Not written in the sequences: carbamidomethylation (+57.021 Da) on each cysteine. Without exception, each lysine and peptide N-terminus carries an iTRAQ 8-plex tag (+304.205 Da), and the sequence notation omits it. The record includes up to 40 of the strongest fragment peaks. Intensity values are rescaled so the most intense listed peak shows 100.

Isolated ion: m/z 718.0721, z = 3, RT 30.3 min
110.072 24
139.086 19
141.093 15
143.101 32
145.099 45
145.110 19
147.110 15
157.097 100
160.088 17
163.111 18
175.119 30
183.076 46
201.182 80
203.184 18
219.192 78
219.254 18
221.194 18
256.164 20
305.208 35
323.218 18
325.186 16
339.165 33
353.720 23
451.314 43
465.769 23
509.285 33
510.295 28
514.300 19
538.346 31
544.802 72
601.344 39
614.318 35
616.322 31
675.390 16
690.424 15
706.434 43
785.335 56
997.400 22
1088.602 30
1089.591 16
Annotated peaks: b8 2+ at 544.802; y4 at 706.434; y1 at 451.314; b9 2+ at 601.344; b7 2+ at 509.285; y2 at 538.346; b8 at 1088.602; b6 2+ at 465.769; y4 2+ at 353.720
Possible identities:
* RPISGDSAIMNPASK (confident, 99%)
Mods: only the fixed ones
Monoisotopic mass: 2151.1931 Da
Precursor error: +0.6 ppm
Intensity explained: 26%
Bonds covered: 7 of 14
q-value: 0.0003
Protein: Clathrin heavy chain (A0A1B1LJC9)
Taxon: Penaeus vannamei
Observed mass: 2151.194 Da
Residues the ladder does not order: R1-D6, M10-N11, P12-A13

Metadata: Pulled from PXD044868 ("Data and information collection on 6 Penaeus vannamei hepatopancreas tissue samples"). The sample was prepared from Penaeus vannamei. Recorded for this sample: material: hepatopancreas; treatment: white spot syndrome virus infection; time: 12 h post infection. Digest: trypsin. The measurements were made on Q Exactive HF.